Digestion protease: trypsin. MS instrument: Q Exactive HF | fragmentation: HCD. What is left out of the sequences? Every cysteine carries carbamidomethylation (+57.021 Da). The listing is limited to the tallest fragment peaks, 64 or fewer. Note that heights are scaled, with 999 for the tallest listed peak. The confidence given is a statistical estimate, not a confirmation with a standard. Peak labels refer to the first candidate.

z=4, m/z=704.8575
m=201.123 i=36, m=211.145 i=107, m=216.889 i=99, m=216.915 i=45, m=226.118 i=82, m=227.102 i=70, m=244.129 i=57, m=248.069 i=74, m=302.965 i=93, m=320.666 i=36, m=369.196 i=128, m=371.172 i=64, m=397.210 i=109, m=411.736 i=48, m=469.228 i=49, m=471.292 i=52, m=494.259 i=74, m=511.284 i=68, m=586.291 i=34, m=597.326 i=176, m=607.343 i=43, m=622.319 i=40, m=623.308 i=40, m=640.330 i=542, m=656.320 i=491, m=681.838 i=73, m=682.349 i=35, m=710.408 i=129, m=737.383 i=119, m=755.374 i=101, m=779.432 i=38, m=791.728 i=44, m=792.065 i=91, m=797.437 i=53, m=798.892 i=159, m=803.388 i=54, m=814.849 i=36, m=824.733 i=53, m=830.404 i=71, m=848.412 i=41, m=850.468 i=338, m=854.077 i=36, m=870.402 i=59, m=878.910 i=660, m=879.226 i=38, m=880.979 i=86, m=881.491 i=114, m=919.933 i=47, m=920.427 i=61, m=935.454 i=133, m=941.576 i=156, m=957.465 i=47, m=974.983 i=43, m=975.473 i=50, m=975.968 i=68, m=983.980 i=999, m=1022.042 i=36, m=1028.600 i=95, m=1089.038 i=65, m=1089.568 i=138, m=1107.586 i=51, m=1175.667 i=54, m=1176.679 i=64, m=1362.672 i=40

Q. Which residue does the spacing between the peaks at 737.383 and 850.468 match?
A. The observed gap, 113.085, agrees with the residue mass of leucine or isoleucine (L/I), 113.084.

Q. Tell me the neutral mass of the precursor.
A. 2815.401 Da [(m/z − 1.00728) × 4].

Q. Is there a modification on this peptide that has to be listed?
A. No modifications to list.

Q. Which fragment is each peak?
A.
y6	803.388
y9 +GTK	1089.568
y11 +CL	1362.672
y11(2+)	681.838
y12(2+) +F	755.374
y13(2+) +S	798.892
y14(2+) +C	878.910
y15(2+) +I	935.454
y16(2+) +P	983.980
y16(3+)	656.320
y18(2+) +PI	1089.038
b2 +DK	244.129
b5 +PVA	511.284
b6 +E	640.330
b6(2+)	320.666
b7 +P	737.383
b7(2+)	369.196
b8 +I	850.468
y14-NH3(2+)	870.402
y16-H2O(2+)	974.983
y16-NH3(2+)	975.473
b2-H2O	226.118
b2-NH3	227.102
b5-NH3	494.259
b6-H2O	622.319
b6-NH3	623.308
int. PI	211.145
int. CS	248.069
int. PIC	371.172
int. PVAE	397.210
int. PVAEPI	607.343
y16-NH3(2+) M+1	975.968

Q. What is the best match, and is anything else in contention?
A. {"DKPVAEPIPICSFCLGTKEQNREK": 0.99}

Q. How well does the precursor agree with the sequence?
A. The computed m/z is 704.8572; the error is therefore +0.4 ppm.

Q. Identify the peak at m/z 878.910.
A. Peak at m/z 878.910, assigned y14(2+): the last 14 residues (CSFCLGTKEQNREK), charge 2+.

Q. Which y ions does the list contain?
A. y6, y9, y11, y12, y13, y14, y15, y16 and y18.

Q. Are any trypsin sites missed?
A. n = 2; after K18 and R22.